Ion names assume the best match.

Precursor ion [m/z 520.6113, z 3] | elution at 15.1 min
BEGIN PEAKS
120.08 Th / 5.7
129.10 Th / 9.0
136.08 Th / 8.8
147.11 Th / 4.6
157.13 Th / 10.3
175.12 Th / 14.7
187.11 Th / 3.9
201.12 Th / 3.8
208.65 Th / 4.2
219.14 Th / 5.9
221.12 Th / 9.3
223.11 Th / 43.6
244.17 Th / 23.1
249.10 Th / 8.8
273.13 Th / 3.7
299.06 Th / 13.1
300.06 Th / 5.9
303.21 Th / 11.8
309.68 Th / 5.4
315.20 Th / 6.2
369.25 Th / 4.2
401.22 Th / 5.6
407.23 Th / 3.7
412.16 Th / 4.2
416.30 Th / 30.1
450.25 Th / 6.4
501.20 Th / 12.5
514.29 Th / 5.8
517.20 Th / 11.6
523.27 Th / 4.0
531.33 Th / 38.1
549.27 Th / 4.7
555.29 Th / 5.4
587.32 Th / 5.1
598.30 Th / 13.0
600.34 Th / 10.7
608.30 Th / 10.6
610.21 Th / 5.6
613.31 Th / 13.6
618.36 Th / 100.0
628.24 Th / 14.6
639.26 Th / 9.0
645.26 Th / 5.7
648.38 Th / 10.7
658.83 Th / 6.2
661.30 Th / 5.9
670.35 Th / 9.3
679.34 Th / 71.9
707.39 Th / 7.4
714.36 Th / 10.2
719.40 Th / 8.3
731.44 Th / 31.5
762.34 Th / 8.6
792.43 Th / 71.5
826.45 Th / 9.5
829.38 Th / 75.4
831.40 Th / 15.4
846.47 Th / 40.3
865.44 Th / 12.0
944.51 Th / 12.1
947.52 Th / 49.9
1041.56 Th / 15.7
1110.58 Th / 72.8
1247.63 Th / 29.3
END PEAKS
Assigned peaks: imm Y at 136.08; a2 at 157.13; y1 at 175.12; LS internal at 201.12; y3²⁺ at 208.65; y2 at 303.21; y5²⁺ at 309.68; y3 at 416.30; b4 at 450.25; HYTD internal at 517.20; y4 at 531.33; y5-H2O at 600.34; b5 at 613.31; y5 at 618.36; y11-H2O²⁺ at 679.34; b6 at 714.36; y6 at 731.44; b7 at 829.38; y7 at 846.47; y8 at 947.52; y9 at 1110.58; y10 at 1247.63
Candidates, best first: {"ALQHYTDLSDIKR": "high"}
Theoretical neutral mass: 1558.8104 Da
Precursor mass error: +1.1 ppm
Bond coverage: 10 of 12
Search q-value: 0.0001
Observed mass: 1558.812 Da

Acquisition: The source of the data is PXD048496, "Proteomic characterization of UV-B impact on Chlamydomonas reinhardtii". organism=Chlamydomonas reinhardtii. Digestion of the proteins employed trypsin. Recorded on Q Exactive HF.